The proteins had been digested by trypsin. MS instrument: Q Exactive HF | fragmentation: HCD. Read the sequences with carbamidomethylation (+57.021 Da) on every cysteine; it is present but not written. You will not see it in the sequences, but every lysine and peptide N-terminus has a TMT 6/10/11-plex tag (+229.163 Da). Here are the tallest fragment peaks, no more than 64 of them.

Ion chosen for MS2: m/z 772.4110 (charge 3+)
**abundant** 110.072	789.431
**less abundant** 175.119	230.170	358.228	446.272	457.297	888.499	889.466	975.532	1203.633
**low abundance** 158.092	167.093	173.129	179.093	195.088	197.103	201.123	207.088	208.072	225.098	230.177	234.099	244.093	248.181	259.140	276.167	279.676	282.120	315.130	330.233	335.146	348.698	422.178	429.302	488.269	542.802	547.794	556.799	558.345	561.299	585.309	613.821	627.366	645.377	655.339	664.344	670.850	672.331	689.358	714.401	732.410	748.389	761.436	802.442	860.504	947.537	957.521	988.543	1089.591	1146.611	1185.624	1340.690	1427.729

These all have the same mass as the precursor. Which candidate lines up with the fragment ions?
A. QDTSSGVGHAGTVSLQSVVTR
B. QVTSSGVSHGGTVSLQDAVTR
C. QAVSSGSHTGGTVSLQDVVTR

Pick B, QVTSSGVSHGGTVSLQDAVTR. In terms of matched b and y ions, the counts are 3 for A, 26 for B and 3 for C.

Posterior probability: 0.99
Ion assignments: 175.119 y1 +R, 276.167 y2 +T, 446.272 y4 +AV, 561.299 y5 +D, 689.358 y6 +Q, 802.442 y7 +L, 889.466 y8 +S, 988.543 y9 +V, 1089.591 y10 +T, 1146.611 y11 +G, 1203.633 y12 +G, 1340.690 y13 +H, 670.850 y13^2, 1427.729 y14 +S, 358.228 b1 +Q, 457.297 b2 +V, 558.345 b3 +T, 645.377 b4 +S, 732.410 b5 +S, 789.431 b6 +G, 888.499 b7 +V, 975.532 b8 +S, 556.799 b9^2 +H, 585.309 b10^2 +G, 613.821 b11^2 +G, 664.344 b12^2 +T, 158.092 y1-NH3, 259.140 y2-NH3, 672.331 y6-NH3, 1185.624 y12-H2O, 627.366 b4-H2O, 714.401 b5-H2O, 957.521 b8-H2O, 547.794 b9-H2O^2, 655.339 b12-H2O^2, 748.389 b14-H2O^2, 330.233 a1, 429.302 a2, 761.436 a6, 860.504 a7, 947.537 a8, 167.093 int HG-CO, 173.129 int VT-CO, 195.088 int HG, 197.103 int SH-CO, 201.123 int VT, 207.088 int SH-H2O, 225.098 int SH, 244.093 int QD, 282.120 int SHG, 315.130 int QDA, 110.072 imm(H), 230.170 cleaved tag